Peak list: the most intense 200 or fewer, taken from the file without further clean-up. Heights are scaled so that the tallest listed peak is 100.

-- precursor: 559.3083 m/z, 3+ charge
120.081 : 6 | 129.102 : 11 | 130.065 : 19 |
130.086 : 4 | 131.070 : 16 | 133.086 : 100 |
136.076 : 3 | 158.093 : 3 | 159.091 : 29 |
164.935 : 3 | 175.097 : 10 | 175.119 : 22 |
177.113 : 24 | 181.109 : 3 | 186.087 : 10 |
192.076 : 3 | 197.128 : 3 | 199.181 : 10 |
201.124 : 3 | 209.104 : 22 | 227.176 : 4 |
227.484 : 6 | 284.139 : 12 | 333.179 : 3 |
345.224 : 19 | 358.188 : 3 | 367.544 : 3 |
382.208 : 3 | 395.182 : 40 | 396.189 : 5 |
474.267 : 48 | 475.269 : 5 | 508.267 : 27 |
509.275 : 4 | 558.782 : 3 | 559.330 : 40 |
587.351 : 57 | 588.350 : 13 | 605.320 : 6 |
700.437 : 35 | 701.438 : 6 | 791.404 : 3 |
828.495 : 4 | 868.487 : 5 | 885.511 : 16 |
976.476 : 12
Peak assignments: 175.12 [y1 +R], 345.22 [y3 +AV], 474.27 [y4 +E], 587.35 [y5 +I], 700.44 [y6 +L], 828.50 [y7 +Q], 885.51 [y8 +G], 209.10 [b2 +AH], 395.18 [b3 +W], 508.27 [b4 +L], 605.32 [b5 +P], 791.40 [b6 +W], 976.48 [b8 +GQ], 158.09 [y1-17], 868.49 [y8-17], 181.11 [a2], 186.09 [internal GQ], 199.18 [internal LI-28], 227.18 [internal LI], 284.14 [internal PW], 159.09 [immonium W], 396.19 [b3 isotope], 475.27 [y4 isotope], 509.28 [b4 isotope], 588.35 [y5 isotope], 701.44 [y6 isotope]
Proposed peptides:
1. AHWLPWGQLIEAVR, 0.99
Mods: none
Elemental formula: C80H118N22O18
Calculated mass: 1674.8994 Da
Mass error: +2.2 ppm
Matched intensity: 61%
Taxon: Myxococcus xanthus
Order not fixed by the main ion series: A1-H2, A12-V13

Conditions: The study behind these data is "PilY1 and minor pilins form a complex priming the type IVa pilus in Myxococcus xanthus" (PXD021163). Derived from Myxococcus xanthus DK 1622. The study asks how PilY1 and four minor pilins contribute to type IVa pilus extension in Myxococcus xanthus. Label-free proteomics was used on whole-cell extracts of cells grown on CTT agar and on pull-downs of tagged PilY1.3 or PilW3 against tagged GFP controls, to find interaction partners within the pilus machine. The sample: strain: DK1622 derivative. Digestion of the proteins employed trypsin. Acquisition instrument: Q Exactive.